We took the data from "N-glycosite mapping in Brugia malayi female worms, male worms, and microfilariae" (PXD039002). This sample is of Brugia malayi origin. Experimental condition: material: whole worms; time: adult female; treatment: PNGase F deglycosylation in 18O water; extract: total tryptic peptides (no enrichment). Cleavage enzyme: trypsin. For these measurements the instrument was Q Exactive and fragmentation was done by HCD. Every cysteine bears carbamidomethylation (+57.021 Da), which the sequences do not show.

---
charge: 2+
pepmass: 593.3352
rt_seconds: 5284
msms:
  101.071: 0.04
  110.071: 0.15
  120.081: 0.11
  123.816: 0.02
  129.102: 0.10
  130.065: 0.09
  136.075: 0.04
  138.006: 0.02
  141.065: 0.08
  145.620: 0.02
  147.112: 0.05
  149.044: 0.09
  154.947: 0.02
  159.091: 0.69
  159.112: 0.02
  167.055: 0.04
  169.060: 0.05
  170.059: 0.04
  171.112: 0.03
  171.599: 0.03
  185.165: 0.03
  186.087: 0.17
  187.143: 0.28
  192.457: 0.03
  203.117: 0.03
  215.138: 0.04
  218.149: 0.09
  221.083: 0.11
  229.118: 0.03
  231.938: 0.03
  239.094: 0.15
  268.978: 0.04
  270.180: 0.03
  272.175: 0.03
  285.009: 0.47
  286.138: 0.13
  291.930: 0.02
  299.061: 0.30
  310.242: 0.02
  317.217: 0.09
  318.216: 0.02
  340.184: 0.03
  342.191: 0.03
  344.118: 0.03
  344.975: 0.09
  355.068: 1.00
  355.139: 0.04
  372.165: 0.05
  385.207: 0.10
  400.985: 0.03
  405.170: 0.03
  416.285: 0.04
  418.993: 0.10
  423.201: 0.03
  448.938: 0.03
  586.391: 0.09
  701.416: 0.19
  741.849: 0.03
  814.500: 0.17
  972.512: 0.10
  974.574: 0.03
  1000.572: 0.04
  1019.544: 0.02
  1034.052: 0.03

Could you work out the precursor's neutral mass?
1184.656 Da, calculated as (m/z − 1.00728) × 2.

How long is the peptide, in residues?
The peptide has 11 residues.

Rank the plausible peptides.
#1 ANWLDGIVVAK, almost certain

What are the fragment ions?
| m/z | ion |
|---|---|
| 129.102 | y1-H2O |
| 147.112 | y1 |
| 159.091 | imm(W) |
| 169.060 | b2-NH3 |
| 186.087 | b2 |
| 218.149 | y2 |
| 270.180 | int(GIV) |
| 286.138 | int(LDG) |
| 317.217 | y3 |
| 355.139 | b3-NH3 |
| 372.165 | b3 |
| 385.207 | int(DGIV) |
| 416.285 | y4 |
| 586.391 | y6 |
| 701.416 | y7 |
| 814.500 | y8 |
| 1000.572 | y9 |

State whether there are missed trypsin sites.
No.

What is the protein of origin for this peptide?
TAR DNA-binding protein 43 N-terminal domain-containing protein (Bm9363, A0A4E9F1C6), residues 1097 to 1107.